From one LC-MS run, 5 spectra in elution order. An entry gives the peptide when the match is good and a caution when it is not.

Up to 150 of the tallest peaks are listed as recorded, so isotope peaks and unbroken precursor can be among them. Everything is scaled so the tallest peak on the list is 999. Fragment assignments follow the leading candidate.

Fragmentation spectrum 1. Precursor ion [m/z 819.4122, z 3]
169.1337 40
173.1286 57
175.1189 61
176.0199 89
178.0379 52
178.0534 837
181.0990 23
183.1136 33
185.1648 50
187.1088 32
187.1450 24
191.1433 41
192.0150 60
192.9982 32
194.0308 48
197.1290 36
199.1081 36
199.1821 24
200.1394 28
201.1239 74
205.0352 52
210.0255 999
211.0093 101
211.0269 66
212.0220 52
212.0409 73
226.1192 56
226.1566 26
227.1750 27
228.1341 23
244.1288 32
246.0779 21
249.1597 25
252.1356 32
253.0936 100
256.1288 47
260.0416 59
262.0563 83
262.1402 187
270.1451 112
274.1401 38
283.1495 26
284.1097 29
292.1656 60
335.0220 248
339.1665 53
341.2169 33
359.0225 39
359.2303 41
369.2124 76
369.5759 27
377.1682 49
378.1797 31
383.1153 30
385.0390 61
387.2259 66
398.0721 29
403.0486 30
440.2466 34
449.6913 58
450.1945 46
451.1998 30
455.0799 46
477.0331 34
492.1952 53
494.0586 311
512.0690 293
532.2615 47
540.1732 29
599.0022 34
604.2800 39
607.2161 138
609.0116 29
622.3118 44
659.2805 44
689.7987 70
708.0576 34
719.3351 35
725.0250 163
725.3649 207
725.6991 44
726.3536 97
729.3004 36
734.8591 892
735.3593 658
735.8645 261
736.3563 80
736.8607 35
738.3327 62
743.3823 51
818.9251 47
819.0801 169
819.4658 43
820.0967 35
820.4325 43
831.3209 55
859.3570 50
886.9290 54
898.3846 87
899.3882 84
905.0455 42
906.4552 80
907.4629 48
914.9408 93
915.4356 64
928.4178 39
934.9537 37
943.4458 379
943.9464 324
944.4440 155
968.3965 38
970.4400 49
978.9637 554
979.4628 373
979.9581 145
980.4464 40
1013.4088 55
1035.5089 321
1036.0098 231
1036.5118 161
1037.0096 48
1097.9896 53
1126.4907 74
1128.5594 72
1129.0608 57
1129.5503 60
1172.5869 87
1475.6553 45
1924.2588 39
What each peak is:
  175.1189 y1 +R
  622.3118 y6
  906.4552 y10
  914.9408 y19^2
  943.4458 y20^2 +G
  978.9637 y21^2 +A
  1035.5089 y22^2 +L
  1128.5594 y24^2 +SV
  201.1239 b2 +IS
  387.2259 b4 +SV
  970.4400 y21-NH3^2
  183.1136 b2-H2O
  270.1451 b3-H2O
  369.2124 b4-H2O
  173.1286 a2
  359.2303 a4
  228.1341 int(GGL)
  256.1288 int(APS)
  274.1401 int(SSV)
  341.2169 int(VLAG)
  907.4629 y10 13C
  915.4356 y19^2 13C
  943.9464 y20^2 13C
  944.4440 y20^2 13C2
  979.4628 y21^2 13C
  979.9581 y21^2 13C2
  1036.0098 y22^2 13C
  1036.5118 y22^2 13C2
  1037.0096 y22^2 13C3
  1129.0608 y24^2 13C
Match: ISSVLAGGSCRAPSTYGGGLSVSSSR - 0.90

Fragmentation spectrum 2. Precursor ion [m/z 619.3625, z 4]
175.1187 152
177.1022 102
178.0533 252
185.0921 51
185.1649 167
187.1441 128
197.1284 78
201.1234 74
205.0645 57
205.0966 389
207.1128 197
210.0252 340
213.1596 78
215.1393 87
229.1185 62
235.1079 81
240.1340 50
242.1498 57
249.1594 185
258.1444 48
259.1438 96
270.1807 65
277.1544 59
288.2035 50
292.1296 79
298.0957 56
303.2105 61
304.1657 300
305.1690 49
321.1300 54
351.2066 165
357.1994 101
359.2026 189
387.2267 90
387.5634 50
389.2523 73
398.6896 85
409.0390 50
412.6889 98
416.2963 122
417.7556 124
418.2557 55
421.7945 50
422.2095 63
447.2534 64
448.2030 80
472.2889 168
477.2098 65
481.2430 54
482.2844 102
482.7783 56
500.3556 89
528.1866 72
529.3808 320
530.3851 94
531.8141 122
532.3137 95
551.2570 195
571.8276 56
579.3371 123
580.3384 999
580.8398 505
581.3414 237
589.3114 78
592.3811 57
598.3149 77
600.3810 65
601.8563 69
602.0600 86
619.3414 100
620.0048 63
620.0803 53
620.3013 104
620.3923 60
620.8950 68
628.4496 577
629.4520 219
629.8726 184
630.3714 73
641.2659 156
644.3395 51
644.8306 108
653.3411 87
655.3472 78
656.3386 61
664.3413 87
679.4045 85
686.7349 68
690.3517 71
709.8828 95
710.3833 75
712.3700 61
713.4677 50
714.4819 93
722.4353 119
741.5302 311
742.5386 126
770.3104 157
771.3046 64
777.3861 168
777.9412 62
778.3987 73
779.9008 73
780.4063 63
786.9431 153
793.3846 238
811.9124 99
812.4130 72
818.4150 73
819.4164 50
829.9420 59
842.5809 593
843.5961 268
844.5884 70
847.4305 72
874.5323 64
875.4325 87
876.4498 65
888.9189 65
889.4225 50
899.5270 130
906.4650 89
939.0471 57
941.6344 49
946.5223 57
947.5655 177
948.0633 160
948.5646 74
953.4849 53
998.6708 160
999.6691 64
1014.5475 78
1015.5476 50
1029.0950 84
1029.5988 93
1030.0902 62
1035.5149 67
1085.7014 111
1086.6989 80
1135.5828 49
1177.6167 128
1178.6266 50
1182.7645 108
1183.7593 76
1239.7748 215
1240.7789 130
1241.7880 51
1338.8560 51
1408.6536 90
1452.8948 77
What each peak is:
  303.2105 y2 +RK
  416.2963 y3 +I
  529.3808 y4 +I
  628.4496 y5 +V
  741.5302 y6 +I
  842.5809 y7 +T
  421.7945 y7^2
  998.6708 y9 +GV
  1085.7014 y10 +S
  1182.7645 y11 +P
  1239.7748 y12 +G
  1338.8560 y13 +V
  1452.8948 y14 +N
  947.5655 y19^2
  1029.0950 y20^2 +Y
  205.0966 b2 +FG
  304.1657 b3 +V
  1135.5828 b11
  939.0471 y19-NH3^2
  875.4325 b9-H2O
  177.1022 a2
  240.1340 int(GVT-H2O)
  258.1444 int(GVT)
  270.1807 int(GVI)
  305.1690 b3 13C
  530.3851 y4 13C
  629.4520 y5 13C
  742.5386 y6 13C
  948.0633 y19^2 13C
  948.5646 y19^2 13C2
  999.6691 y9 13C
  1029.5988 y20^2 13C
  1086.6989 y10 13C
  1183.7593 y11 13C
  1240.7789 y12 13C
  1241.7880 y12 13C2
Match: FGVIYGGAQKNVGPSGVTIVIIRK isolated at M+1 - 0.99

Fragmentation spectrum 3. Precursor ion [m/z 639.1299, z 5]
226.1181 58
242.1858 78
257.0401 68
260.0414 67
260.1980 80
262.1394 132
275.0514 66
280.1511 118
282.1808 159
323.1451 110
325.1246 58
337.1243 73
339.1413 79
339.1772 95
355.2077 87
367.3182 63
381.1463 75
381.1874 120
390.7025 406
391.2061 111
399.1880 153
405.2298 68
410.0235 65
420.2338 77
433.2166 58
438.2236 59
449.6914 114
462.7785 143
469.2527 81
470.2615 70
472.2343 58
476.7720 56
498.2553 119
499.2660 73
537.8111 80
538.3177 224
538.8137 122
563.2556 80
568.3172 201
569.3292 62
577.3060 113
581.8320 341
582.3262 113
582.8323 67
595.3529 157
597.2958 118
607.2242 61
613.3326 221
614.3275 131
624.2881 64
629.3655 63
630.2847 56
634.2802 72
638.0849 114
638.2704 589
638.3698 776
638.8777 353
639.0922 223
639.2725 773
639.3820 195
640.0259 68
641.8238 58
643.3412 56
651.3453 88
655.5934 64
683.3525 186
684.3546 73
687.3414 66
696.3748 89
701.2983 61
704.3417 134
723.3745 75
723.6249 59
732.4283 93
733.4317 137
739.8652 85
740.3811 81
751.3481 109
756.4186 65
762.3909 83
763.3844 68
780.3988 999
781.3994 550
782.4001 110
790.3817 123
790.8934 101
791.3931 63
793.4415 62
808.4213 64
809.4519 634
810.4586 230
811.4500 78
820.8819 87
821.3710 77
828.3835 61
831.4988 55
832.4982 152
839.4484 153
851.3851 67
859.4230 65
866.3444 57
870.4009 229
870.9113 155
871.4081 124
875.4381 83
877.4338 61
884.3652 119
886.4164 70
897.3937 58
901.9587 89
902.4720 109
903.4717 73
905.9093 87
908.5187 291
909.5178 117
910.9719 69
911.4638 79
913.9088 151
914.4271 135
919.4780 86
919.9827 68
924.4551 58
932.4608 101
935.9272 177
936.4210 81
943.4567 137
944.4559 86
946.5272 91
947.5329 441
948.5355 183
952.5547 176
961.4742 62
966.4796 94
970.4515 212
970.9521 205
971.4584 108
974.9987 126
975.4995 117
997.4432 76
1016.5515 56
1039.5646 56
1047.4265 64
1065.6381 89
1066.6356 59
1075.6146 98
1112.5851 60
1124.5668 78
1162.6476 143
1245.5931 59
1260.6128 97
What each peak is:
  355.2077 y3 +HAK
  469.2527 y4 +N
  568.3172 y5 +V
  683.3525 y6 +D
  780.3988 y7 +P
  390.7025 y7^2
  943.4567 y8 +Y
  472.2343 y8^2
  1245.5931 y11 +SSQ
  820.8819 y15^2
  913.9088 y16^2 +W
  970.4515 y17^2 +I
  1039.5646 b10
  762.3909 y7-H2O
  282.1808 b3-H2O
  908.5187 b9-NH3
  323.1451 int(NHA)
  339.1413 int(NHS)
  399.1880 int(PVSD)
  498.2553 int(PVSDV)
  563.2556 int(PDVNH)
  391.2061 y7^2 13C
  684.3546 y6 13C
  781.3994 y7 13C
  782.4001 y7 13C2
  909.5178 b9-NH3 13C
  944.4559 y8 13C
  970.9521 y17^2 13C
  971.4584 y17^2 13C2
Match: LSVPVSDVKNVIIWGNHSSSQYPDVNHAK isolated at M+1 - 0.65; alternatively LSVPVSDVKN[Deamidated]VIIWGNHSSSQYPDVNHAK - 0.25
The 1 Da shift has two readings: isotope or deamidation.

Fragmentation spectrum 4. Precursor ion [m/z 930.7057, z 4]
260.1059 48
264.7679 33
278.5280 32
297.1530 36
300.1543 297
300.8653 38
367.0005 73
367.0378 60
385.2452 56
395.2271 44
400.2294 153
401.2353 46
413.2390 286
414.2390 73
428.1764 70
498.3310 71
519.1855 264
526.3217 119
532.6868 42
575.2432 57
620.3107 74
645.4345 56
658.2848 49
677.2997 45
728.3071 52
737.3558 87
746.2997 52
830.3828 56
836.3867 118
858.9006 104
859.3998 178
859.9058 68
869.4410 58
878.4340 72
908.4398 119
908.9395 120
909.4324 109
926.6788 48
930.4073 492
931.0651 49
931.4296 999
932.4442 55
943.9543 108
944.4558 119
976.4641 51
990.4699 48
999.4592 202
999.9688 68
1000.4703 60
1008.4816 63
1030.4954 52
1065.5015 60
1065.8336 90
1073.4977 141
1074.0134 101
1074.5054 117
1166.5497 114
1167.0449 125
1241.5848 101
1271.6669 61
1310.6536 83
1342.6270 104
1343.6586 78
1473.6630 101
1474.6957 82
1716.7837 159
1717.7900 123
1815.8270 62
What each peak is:
  400.2294 y4
  620.3107 y6 +GY
  836.3867 y8 +SE
  999.4592 y9 +Y
  1241.5848 y11 +NK
  1342.6270 y12 +T
  1473.6630 y13 +M
  830.3828 y15^2 +SV
  1716.7837 y16 +G
  858.9006 y16^2
  908.4398 y17^2 +V
  943.9543 y18^2 +A
  1073.4977 y20^2 +MQ
  1166.5497 y22^2 +SV
  300.1543 b3 +GLE
  413.2390 b4 +L
  526.3217 b5 +I
  395.2271 b4-H2O
  385.2452 a4
  260.1059 int(MQ)
  428.1764 int(PSEN)
  575.2432 int(PSENF)
  401.2353 y4 13C
  414.2390 b4 13C
  859.3998 y16^2 13C
  859.9058 y16^2 13C2
  908.9395 y17^2 13C
  944.4558 y18^2 13C
  1000.4703 y9 13C
  1167.0449 y22^2 13C
  1717.7900 y16 13C
Match: GLELIPSENFTSVSVMQAVGSVMTNKYSEGYPGAR isolated at M+1 - 0.70; alternatively GLELIPSEN[Deamidated]FTSVSVMQAVGSVMTNKYSEGYPGAR - 0.20
The 1 Da shift has two readings: isotope or deamidation.

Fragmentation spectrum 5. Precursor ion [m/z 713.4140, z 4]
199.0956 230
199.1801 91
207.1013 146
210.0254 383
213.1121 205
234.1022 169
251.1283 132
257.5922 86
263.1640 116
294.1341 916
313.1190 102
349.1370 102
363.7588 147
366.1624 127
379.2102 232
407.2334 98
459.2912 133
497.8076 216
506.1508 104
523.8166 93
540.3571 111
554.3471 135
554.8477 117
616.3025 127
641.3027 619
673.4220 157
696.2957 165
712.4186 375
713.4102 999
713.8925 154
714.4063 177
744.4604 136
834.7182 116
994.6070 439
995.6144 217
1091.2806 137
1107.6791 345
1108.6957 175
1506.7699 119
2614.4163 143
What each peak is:
  459.2912 y4
  673.4220 y6 +TL
  744.4604 y7 +A
  994.6070 b9
  497.8076 b9^2
  1107.6791 b10 +I
  554.3471 b10^2
  554.8477 b10^2 13C
  995.6144 b9 13C
Match: TTQLRAPLLIIAEDVTGEALATLVVNK isolated at M+1 - 0.60

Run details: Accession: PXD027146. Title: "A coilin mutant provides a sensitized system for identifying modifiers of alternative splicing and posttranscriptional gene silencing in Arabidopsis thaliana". Source species: Arabidopsis thaliana. Recorded for this sample: strain: Col-0; material: seedlings; time: 2 weeks old. Digestion enzyme: trypsin. Instrument: Q Exactive; fragmentation: HCD.